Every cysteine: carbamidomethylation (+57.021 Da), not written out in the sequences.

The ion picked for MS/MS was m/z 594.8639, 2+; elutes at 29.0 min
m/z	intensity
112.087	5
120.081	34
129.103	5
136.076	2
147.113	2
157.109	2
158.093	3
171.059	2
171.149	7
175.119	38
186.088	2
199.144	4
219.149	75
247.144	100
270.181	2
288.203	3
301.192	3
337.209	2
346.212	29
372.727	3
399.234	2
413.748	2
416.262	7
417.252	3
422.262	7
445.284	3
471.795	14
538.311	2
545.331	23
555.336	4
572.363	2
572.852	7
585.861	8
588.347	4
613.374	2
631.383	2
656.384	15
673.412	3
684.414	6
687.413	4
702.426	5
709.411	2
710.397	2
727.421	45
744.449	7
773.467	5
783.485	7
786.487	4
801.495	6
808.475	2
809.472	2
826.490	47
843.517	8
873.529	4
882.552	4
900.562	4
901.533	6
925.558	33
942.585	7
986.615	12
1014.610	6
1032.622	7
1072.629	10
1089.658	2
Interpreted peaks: y1+ +R (175.119); y2+ +L (288.203); y3+ +Q (416.262); y4+ +R (572.363); y5+ +T (673.412); y5++ (337.209); y6+ +A (744.449); y6++ (372.727); y7+ +V (843.517); y7++ (422.262); y8+ +V (942.585); y8++ (471.795); y9+ +F (1089.658); y9++ (545.331); b2+ +VF (247.144); b3+ +V (346.212); b4+ +V (445.284); b7+ +ATR (773.467); b8+ +Q (901.533); b9+ +L (1014.610); y1-H2O+ (157.109); y1-NH3+ (158.093); y3-NH3+ (399.234); y4-NH3+ (555.336); y5-NH3+ (656.384); y6-NH3+ (727.421); y7-NH3+ (826.490); y7-NH3++ (413.748); y8-NH3+ (925.558); y9-NH3+ (1072.629); a2+ (219.149); a8+ (873.529); a9+ (986.615); precursor-H2O++ (585.861); VV-CO internal (171.149); VV internal (199.144); VVA internal (270.181); FVVA internal (417.252); R-NH3 immonium (112.087); F immonium (120.081)
Top hit: VFVVATRQLR (prob. 99%)
Formula: C54H93N17O13
Precursor error: -0.5 ppm
Intensity explained: 87%
Bonds covered: 9 of 9
Neutral mass: 1187.713 Da
Order taken from the database: none

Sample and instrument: The sample: run type: standard. Ion dissociation was performed by HCD. Source: synthetic peptides.